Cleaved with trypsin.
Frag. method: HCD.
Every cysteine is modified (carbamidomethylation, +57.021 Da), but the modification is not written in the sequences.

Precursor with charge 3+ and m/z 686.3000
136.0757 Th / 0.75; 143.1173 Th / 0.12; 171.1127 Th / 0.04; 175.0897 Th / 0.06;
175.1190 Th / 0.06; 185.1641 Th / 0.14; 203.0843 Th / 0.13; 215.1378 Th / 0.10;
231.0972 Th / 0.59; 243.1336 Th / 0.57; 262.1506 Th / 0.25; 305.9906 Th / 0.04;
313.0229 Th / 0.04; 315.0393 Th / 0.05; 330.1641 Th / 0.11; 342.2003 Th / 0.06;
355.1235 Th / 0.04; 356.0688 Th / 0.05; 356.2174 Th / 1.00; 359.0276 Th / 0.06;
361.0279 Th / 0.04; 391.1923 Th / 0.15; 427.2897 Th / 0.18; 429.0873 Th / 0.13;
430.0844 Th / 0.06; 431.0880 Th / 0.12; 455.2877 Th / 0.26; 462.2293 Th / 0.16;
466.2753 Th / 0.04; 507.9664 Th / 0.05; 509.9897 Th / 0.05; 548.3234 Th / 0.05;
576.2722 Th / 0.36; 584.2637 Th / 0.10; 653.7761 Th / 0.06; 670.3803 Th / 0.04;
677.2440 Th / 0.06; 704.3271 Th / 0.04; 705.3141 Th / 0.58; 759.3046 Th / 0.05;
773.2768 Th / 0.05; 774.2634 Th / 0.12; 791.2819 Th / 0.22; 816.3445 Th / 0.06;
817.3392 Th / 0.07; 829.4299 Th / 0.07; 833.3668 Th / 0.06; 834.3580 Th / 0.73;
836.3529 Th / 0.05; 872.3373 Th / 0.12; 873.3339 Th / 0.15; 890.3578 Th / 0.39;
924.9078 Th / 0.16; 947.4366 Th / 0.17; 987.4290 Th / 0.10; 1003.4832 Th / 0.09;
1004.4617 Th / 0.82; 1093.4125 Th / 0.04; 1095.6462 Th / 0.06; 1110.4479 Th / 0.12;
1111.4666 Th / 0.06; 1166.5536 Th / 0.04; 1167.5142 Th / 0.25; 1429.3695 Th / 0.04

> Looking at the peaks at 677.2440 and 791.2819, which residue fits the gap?
Spacing 114.0379 -> asparagine (N), residue mass 114.0429.

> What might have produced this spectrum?
- MATDEENVYGLEENAQ[Deamidated]SR 99%

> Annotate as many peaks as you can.
136.0757 = immonium Y, 143.1173 = internal-GL-CO, 171.1127 = internal-GL, 175.0897 = a(2), 175.1190 = y(1), 203.0843 = b(2), 215.1378 = internal-LE-CO, 243.1336 = internal-LE, 262.1506 = y(2), 391.1923 = y(3), 462.2293 = y(4), 576.2722 = y(5), 584.2637 = y(10)²⁺, 677.2440 = b(6), 705.3141 = y(6), 773.2768 = b(7)-H2O, 774.2634 = b(7)-NH3, 791.2819 = b(7), 816.3445 = y(7)-H2O, 817.3392 = y(7)-NH3, 834.3580 = y(7), 872.3373 = b(8)-H2O, 873.3339 = b(8)-NH3, 890.3578 = b(8), 947.4366 = y(8), 987.4290 = y(9)-NH3, 1004.4617 = y(9), 1093.4125 = b(10)-NH3, 1110.4479 = b(10), 1167.5142 = y(10)